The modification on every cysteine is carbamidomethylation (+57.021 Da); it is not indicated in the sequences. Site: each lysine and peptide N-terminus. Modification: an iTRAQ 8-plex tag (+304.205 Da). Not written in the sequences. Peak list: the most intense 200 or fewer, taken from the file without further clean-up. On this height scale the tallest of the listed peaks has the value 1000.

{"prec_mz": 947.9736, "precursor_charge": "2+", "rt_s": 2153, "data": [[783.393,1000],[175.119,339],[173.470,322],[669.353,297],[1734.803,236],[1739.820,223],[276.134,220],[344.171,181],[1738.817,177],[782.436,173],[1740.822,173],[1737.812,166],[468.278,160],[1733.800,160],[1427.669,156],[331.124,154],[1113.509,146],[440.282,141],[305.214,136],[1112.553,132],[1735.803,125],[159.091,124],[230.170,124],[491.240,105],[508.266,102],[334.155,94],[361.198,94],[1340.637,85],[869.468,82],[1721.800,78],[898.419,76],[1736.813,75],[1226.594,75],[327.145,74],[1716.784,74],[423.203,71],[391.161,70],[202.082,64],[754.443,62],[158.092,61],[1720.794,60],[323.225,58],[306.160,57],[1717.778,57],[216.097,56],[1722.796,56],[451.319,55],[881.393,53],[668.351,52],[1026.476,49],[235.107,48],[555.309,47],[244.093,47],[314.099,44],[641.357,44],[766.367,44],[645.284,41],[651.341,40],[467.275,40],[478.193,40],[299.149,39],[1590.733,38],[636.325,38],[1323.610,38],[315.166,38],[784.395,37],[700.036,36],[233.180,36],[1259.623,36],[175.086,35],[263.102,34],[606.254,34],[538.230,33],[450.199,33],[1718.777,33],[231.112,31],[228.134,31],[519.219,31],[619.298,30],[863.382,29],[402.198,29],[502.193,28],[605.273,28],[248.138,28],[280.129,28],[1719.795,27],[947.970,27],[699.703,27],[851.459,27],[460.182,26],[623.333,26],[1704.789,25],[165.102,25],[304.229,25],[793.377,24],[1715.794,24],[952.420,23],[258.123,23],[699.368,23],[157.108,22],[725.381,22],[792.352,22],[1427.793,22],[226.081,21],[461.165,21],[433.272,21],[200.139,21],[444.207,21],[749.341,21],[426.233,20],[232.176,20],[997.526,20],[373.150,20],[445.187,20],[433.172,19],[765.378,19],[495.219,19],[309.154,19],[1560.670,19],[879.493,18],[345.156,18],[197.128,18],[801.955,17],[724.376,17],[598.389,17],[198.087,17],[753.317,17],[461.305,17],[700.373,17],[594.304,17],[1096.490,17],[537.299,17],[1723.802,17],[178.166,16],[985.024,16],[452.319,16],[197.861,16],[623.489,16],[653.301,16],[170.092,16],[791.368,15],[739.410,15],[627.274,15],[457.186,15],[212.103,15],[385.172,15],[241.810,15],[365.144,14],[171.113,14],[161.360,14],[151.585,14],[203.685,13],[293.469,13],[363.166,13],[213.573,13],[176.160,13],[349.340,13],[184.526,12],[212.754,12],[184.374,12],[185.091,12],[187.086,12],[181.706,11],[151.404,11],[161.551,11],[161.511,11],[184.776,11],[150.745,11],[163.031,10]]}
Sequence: YSNISQDFQFWR [0.99]
Mods: only the fixed ones; Formula: C81[13C]7H123N22[15N]O24; Theoretical neutral mass: 1893.9317 Da; Share of listed intensity explained: 57%; Backbone bonds with an ion: 11 of 11; Measured neutral mass: 1893.933 Da
Peaks accounted for:
mz,ion
157.11,y1-H2O
158.09,y1-NH3
159.09,immonium W
175.12,y1
198.09,SQ-H2O internal
200.14,NI-CO internal
202.08,SN internal
216.10,SQ internal
228.13,NI internal
235.11,DF-CO internal
244.09,QD internal
248.14,FQ-CO internal
263.10,DF internal
276.13,FQ internal
305.21,whole tag
306.16,FW-CO internal
315.17,SNI internal
331.12,SQD internal
334.16,FW internal
344.17,y2-NH3
361.20,y2
391.16,QDF internal
402.20,SNIS internal
423.20,FQF internal
440.28,a1
444.21,ISQD internal
468.28,b1
478.19,SQDF internal
491.24,y3-NH3
508.27,y3
519.22,QDFQ internal
537.30,b2-H2O
538.23,DFQF internal
555.31,b2
619.30,y4-NH3
636.33,y4
641.36,a3
651.34,b3-H2O
669.35,b3
754.44,a4
766.37,y5-NH3
782.44,b4
783.39,y5
784.40,y5 13C
851.46,b5-H2O
869.47,b5
881.39,y6-NH3
898.42,y6
947.97,p 2+
997.53,b6
1026.48,y7
1096.49,y8-NH3
1112.55,b7
1113.51,y8
1226.59,y9
1259.62,b8
1323.61,y10-NH3
1340.64,y10
1427.67,y11

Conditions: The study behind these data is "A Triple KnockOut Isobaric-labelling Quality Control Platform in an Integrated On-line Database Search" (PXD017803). Organism of origin: Saccharomyces cerevisiae. The proteins were cleaved with trypsin. The data were collected using HCD fragmentation.